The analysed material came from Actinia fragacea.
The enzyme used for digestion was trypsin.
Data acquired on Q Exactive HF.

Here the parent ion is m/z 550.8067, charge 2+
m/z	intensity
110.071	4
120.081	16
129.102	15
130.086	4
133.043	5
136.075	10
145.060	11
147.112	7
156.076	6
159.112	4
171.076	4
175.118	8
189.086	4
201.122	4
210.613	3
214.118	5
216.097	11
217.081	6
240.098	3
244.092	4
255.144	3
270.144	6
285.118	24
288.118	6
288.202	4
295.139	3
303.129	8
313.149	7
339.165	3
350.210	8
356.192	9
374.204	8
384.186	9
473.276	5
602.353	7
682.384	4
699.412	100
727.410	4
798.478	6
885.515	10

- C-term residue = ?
  Arginine, R.

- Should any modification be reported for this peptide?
  No.

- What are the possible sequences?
  SGASVPSILNR [99%]

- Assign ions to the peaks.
  145.060: b2
175.118: y1
201.122: int(SI)
216.097: b3
285.118: b4-H2O
303.129: b4
350.210: y6++
384.186: b5-H2O
682.384: y6-NH3
699.412: y6
798.478: y7
885.515: y8

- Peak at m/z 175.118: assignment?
  The peak at m/z 175.118 belongs to y1, i.e. the last residue (R), charge 1+.

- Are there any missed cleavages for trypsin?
  Zero missed sites.

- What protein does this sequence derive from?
  V-type proton ATPase subunit a (LOC116308517, A0A6P8JEJ3, Actinia tenebrosa), residues 352 to 362.